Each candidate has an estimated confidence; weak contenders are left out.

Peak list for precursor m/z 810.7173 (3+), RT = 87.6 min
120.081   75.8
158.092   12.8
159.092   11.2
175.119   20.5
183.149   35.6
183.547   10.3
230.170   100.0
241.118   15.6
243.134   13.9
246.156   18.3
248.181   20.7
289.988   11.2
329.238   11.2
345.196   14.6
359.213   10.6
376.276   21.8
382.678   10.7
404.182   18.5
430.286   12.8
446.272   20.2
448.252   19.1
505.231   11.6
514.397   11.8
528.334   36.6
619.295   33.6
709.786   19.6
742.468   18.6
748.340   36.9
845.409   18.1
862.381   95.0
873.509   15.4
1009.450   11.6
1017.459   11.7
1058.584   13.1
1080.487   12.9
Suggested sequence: [+229.1629]-EMEENFALEAANYQDTIGR 90%
PTMs: a TMT 6/10/11-plex tag on the N-terminus; Theoretical neutral mass: 2429.1372 Da; Precursor mass error: -2.9 ppm; Intensity explained: 52%; Backbone bonds with an ion: 8 of 18; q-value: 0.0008; Taxon: Mus musculus; Observed mass: 2429.130 Da; Residues the ladder does not order: M2-E3, L8-D15, T16-G18
Interpreted peaks: 230.170 -> tag ion | 862.381 -> b5 | 120.081 -> imm. F | 748.340 -> b4 | 619.295 -> b3 | 175.119 -> y1 | 446.272 -> y4 | 1080.487 -> b7 | 158.092 -> y1-NH3 | 1009.450 -> b6 | 359.213 -> b1

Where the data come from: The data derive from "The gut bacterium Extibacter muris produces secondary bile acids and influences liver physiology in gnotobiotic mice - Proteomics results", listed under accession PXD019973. Derived from Mus musculus. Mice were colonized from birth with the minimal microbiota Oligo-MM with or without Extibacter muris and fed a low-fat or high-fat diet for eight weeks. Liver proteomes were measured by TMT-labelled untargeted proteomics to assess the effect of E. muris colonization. Sample conditions: material: liver. Protein cleavage by trypsin. The measurements were made on Q Exactive HF.